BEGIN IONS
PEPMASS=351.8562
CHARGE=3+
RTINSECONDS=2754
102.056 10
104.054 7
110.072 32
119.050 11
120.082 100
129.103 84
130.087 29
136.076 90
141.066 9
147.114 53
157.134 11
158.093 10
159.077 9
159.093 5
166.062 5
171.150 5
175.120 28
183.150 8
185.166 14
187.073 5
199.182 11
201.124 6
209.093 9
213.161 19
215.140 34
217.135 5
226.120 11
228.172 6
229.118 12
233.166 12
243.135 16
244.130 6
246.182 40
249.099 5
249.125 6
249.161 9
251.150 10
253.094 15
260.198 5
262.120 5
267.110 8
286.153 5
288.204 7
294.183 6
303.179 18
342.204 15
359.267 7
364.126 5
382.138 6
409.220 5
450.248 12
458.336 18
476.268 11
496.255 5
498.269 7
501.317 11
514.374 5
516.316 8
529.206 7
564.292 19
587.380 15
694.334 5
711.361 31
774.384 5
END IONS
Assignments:
120.082: immonium F
158.093: y1-NH3
175.120: y1
286.153: y3-NH3
303.179: y3
450.248: y4
564.292: y5
694.334: y6-NH3
711.361: y6
Assignment: VDKFNFGAR [99%]
Share of listed intensity explained: 23% | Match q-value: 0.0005 | Protein match: Uncharacterized protein (CAALFM_C208200WA, A0A1D8PI34) | Residues: 28-36 | Organism: Candida albicans | Order not shown by the fragments: V1-K3, G7-A8

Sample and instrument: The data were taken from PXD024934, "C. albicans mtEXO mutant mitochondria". Organism of origin: Candida albicans. Sample details: material: isolated mitochondria; extract: FASP trypsin digest. Digestion enzyme: trypsin. These are HCD spectra acquired on LTQ Orbitrap Elite.